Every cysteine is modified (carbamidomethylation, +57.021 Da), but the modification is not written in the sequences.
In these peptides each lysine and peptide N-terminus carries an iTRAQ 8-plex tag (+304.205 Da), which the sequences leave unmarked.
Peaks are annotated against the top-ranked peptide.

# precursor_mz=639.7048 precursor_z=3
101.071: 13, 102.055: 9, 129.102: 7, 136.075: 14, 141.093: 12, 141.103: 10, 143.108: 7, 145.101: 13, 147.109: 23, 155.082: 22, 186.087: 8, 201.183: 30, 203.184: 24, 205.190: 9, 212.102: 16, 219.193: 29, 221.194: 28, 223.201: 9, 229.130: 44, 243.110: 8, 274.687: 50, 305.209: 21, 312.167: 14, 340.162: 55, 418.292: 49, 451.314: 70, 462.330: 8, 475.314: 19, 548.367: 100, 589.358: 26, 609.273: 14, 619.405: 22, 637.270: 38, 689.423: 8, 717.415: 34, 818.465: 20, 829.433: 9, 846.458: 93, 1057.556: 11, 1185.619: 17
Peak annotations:
548.37,y_2
846.46,b_5
451.31,y_1
340.16,internal-PGGQ
274.69,y_2^2
418.29,b_1
717.42,b_4
589.36,b_3
155.08,internal-PG
619.41,y_3
305.21,tag ion
818.47,a_5
475.31,b_2
1185.62,b_9
212.10,internal-PGG
101.07,immonium Q
1057.56,b_8
102.06,immonium E
829.43,b_5-NH3
186.09,internal-GQ
689.42,a_4
Match: LGNQEPGGQIAPK
Probability correct: 0.99
Modified residues: only the fixed ones
Molecular formula: C70[13C]14H141N23[15N]2O25
Bond coverage: 10 of 12
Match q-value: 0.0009
Protein: Serpin domain-containing protein (A0A8C2RRV2)
Precursor neutral mass: 1916.093 Da
Order not fixed by the main ion series: P6-G8

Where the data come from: The sample originates from Capra hircus. Recorded for this sample: strain: Anhui white goat; material: ovary; itraq mix: prepubertal and pubertal ovaries. Protease: trypsin. What were the spectra measured on? Q Exactive HF.